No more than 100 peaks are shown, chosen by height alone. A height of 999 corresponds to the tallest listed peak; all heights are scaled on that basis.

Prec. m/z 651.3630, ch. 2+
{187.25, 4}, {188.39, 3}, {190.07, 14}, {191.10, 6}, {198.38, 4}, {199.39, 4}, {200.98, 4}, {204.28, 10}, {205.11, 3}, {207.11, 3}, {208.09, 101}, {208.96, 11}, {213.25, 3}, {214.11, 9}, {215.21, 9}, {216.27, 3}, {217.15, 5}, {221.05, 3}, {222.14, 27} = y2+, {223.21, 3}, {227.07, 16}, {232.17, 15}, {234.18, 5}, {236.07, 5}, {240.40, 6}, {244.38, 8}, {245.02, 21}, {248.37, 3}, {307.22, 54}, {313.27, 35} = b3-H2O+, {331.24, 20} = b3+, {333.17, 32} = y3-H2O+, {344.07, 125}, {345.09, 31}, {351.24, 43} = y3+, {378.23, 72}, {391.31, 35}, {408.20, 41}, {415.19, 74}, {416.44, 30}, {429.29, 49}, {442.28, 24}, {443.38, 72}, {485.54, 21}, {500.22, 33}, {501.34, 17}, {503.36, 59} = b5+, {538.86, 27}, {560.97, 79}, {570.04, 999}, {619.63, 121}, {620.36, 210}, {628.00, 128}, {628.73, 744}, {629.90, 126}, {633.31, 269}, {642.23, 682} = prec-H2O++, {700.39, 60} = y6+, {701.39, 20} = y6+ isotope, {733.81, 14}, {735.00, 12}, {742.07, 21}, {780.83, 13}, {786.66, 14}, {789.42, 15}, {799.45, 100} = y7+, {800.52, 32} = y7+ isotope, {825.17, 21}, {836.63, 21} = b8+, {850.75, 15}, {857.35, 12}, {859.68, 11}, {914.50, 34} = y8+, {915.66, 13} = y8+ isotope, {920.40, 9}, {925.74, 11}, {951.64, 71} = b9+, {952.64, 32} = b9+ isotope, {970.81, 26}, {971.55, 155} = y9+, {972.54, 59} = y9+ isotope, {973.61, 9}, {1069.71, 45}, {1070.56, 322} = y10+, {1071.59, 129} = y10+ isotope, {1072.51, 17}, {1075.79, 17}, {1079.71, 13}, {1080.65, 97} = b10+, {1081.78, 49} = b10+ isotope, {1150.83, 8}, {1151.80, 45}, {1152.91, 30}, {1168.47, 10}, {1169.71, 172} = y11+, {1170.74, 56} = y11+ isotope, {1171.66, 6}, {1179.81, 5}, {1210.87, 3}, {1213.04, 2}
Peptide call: K(+4)VVGDVAYDEAK(+4) (prob. 0.99)
Molecular formula: C57H84[2H]8N14O20
Calculated mass: 1300.7114 Da
Precursor mass error: +0.0 ppm
Intensity explained: 36%
Backbone bonds with an ion: 9 of 11
Protein match: C-1-tetrahydrofolate synthase, cytoplasmic (MTHFD1, P11586)
Residues: 251-262
Protein's organism: Homo sapiens
Precursor neutral mass: 1300.711 Da

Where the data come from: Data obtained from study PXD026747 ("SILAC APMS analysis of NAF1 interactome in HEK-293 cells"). Taxon: Homo sapiens. Sample details: strain: Flp-In T-REx 293; material: cells; time: 3 h induction. Digestion: trypsin. The spectra were recorded on LTQ Orbitrap Elite. The fragment scans are low resolution (about ±0.5 m/z).